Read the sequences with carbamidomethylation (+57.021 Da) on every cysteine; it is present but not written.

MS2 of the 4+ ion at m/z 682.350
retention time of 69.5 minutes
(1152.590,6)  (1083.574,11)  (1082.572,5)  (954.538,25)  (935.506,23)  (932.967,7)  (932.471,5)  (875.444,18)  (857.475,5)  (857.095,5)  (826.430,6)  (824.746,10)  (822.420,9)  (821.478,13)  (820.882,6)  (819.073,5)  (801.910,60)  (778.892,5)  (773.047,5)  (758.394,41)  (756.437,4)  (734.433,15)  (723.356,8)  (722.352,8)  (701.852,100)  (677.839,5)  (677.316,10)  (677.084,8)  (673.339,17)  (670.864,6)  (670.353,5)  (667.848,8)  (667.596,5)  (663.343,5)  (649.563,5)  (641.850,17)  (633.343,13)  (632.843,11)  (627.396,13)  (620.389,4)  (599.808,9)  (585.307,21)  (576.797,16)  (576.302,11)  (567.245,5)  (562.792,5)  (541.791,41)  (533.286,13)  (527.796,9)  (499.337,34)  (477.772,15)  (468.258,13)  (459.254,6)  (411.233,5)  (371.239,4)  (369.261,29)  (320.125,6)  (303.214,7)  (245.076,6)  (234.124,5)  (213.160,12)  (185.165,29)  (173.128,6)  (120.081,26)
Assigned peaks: y2 +RK (303.214) | y4 +PV (499.337) | y5 +Q (627.396) | y6 +E (756.437) | y7 +T (857.475) | y8 +P (954.538) | y8^2 (477.772) | y9 +E (1083.574) | y10^2 +D (599.808) | y11^2 +F (673.339) | y12^2 +G (701.852) | y13^2 +L (758.394) | y14^2 +S (801.910) | y15^2 +F (875.444) | y16^2 +N (932.471) | y23^3 (824.746) | b11^2 (562.792) | b16^2 (822.420) | y9-H2O^2 (533.286) | internal-DE (245.076) | internal-GFD (320.125) | Imm-F (120.081) | y16^2 M+1 (932.967)
Likeliest peptide: (+42.01)-VLRPPGGGSNFSLGFDEPTEQPVRK (99%)
Mods: acetylation on the N-terminus; Elemental formula: C121H188N34O38; Bonds covered: 15 of 24; Species: Homo sapiens; Neutral mass: 2725.371 Da; Order taken from the database: V1-L2, R3-S9, P22-V23, R24-K25

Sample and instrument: The sample under study is from Homo sapiens. Protease: trypsin. These are HCD spectra.